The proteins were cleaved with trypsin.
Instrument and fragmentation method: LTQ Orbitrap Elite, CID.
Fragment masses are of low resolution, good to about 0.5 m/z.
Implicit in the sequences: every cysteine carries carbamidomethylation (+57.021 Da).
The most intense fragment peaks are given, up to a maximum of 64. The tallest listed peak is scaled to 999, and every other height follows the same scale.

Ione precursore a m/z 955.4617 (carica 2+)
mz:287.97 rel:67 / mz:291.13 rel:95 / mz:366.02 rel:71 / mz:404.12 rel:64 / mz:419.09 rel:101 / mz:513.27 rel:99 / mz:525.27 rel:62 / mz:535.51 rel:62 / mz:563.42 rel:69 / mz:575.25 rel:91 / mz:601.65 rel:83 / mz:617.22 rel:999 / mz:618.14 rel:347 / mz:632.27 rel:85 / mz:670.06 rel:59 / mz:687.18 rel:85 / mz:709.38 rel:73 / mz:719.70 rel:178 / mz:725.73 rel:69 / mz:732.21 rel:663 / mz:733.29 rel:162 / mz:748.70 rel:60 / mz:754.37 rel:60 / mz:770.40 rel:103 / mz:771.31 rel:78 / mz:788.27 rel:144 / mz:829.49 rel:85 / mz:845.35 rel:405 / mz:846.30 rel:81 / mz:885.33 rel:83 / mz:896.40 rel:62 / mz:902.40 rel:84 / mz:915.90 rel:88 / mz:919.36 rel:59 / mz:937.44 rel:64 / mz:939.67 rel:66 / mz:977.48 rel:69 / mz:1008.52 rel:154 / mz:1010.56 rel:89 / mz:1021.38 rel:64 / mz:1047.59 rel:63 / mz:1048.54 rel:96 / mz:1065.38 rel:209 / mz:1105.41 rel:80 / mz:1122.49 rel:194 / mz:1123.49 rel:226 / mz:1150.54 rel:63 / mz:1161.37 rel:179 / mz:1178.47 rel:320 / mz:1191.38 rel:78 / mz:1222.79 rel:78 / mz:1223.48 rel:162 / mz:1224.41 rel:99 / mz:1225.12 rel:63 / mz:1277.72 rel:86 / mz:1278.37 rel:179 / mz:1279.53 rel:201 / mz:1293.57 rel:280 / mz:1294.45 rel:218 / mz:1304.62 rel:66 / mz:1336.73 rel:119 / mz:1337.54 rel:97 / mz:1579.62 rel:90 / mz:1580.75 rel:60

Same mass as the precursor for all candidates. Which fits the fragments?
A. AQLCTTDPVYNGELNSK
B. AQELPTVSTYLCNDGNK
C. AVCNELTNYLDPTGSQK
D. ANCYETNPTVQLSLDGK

C
Matched fragment ions of the b and y series: 3 for A, 0 for B, 15 for C and 3 for D.

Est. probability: 99%
Annotation: 617.22 [y6], 732.21 [y7], 845.35 [y8], 618.14 [y6 isotope], 1178.47 [b10], 1293.57 [b11], 1294.45 [b11 isotope], 1065.38 [b9], 1122.49 [y10], 1161.37 [b10-NH3], 1223.48 [y11], 1008.52 [y9], 788.27 [b7], 1336.73 [y12], 770.40 [b7-H2O], 419.09 [y4], 1224.41 [y11 isotope], 1337.54 [y12 isotope], 1579.62 [y14], 687.18 [b6], 902.40 [b8], 885.33 [b8-NH3], 846.30 [y8 isotope], 1105.41 [y10-NH3], 1150.54 [a10], 1580.75 [y14 isotope], 670.06 [b6-NH3]